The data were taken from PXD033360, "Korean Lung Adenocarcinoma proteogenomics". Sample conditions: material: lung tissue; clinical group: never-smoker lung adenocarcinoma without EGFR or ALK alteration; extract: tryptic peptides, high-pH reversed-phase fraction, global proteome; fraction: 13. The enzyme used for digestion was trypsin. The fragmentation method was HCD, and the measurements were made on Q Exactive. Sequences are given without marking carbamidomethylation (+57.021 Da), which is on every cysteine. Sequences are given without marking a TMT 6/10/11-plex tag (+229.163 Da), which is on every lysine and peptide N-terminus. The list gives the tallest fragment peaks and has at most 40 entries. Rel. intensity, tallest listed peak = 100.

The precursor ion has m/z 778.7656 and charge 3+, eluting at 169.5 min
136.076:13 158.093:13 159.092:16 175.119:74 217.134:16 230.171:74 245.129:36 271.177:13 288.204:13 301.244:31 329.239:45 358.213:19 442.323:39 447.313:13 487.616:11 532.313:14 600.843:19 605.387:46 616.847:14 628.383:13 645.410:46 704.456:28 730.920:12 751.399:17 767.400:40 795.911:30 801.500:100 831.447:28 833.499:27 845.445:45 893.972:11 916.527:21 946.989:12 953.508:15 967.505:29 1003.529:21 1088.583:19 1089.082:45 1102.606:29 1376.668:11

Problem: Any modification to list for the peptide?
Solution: No modifications to list.

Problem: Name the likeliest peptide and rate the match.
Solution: VLYVENERWDGVPFILR
How sure: 99%

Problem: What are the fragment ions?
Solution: 175.119 -> y1, 288.204 -> y2, 645.410 -> y5, 801.500 -> y7, 916.527 -> y8, 1102.606 -> y9, 751.399 -> y12^2+, 946.989 -> y15^2+, 1003.529 -> y16^2+, 329.239 -> b1, 442.323 -> b2, 605.387 -> b3, 704.456 -> b4, 833.499 -> b5, 616.847 -> b8^2+, 767.400 -> b10^2+, 795.911 -> b11^2+, 845.445 -> b12^2+, 893.972 -> b13^2+, 967.505 -> b14^2+, 158.093 -> y1-17, 271.177 -> y2-17, 628.383 -> y5-17, 301.244 -> a1, 217.134 -> internal PF-28, 245.129 -> internal PF, 358.213 -> internal PFI, 136.076 -> immonium Y, 159.092 -> immonium W, 230.171 -> cleaved tag

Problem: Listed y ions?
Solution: y1, y2, y5, y7, y8, y9, y12, y15 and y16.

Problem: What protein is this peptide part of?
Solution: Glucose-6-phosphate 1-dehydrogenase (G6PD, P11413), residues 341 to 357.